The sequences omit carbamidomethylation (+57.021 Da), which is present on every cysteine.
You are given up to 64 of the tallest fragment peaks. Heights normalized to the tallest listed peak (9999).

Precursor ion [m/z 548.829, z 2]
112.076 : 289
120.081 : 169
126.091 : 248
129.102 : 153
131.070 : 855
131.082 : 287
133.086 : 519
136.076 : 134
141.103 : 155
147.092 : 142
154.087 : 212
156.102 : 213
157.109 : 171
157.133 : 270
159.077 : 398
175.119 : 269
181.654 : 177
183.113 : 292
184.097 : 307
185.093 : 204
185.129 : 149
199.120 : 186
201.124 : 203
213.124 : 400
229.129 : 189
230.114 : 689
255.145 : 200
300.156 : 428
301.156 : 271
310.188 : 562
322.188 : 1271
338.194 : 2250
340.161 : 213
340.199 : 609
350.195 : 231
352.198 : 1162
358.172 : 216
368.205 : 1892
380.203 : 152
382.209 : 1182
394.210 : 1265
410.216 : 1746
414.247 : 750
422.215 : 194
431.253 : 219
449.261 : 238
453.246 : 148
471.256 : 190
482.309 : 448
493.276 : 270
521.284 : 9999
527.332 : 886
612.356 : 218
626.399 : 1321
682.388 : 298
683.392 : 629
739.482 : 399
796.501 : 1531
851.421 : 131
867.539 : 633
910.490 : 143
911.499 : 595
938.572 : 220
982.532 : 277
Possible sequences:
- SAAAGLVIPAAR	99%
Modifications: none; Chemical formula: C48H85N15O14; Theoretical neutral mass: 1095.6400 Da; Explained intensity: 22%; Bonds covered: 8 of 11; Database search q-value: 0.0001; Protein: Probable helicase HelY (helY, P9WMR1)
Ions assigned: [(175.119, "y1"), (414.247, "y4"), (527.332, "y5"), (626.399, "y6"), (739.482, "y7"), (796.501, "y8"), (867.539, "y9"), (938.572, "y10"), (159.077, "b2"), (230.114, "b3"), (301.156, "b4"), (358.172, "b5"), (471.256, "b6"), (157.109, "y1-H2O"), (229.129, "y2-NH3"), (340.161, "b5-H2O"), (453.246, "b6-H2O"), (131.082, "a2")]

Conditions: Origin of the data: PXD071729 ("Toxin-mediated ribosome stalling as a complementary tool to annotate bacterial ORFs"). Sampled organism(s): Mycobacterium tuberculosis H37Rv. Digestion: trypsin. Run on Orbitrap Eclipse.